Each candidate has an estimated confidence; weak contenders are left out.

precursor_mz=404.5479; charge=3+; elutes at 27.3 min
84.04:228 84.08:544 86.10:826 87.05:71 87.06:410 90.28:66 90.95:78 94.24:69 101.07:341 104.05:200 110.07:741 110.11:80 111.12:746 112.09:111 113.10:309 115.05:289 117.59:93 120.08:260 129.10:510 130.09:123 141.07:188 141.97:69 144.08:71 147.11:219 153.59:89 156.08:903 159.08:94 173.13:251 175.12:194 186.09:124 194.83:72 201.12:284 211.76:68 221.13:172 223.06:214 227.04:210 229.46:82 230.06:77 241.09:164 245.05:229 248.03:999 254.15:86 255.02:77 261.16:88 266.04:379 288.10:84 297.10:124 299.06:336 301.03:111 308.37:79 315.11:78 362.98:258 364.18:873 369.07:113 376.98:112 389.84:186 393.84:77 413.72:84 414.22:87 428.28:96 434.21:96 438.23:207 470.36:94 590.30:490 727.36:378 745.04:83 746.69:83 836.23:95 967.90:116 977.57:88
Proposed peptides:
- GGASLVHGVQMR: confident
Modified residues: none; Monoisotopic mass: 1210.6241 Da; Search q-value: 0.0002; Protein match: 4-carboxymuconolactone decarboxylase (NITMOv2_0039, A0A0K2G6C1); Residues: 91-102; Neutral mass: 1210.622 Da; Residues the ladder does not order: S4-L5, G8-V9, Q10-M11
Annotated peaks:
175.12,y1+
434.21,y3+
590.30,y5+
727.36,y6+
364.18,y6++
413.72,y7++
115.05,b2+
186.09,b3+
87.06,a2+
84.04,immonium Q-NH3
86.10,immonium L/I
101.07,immonium Q
104.05,immonium M
110.07,immonium H
112.09,immonium R-NH3

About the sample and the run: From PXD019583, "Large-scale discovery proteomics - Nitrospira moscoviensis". The sample was sourced from Nitrospira moscoviensis. enzyme=trypsin. Instrument of acquisition: Q Exactive.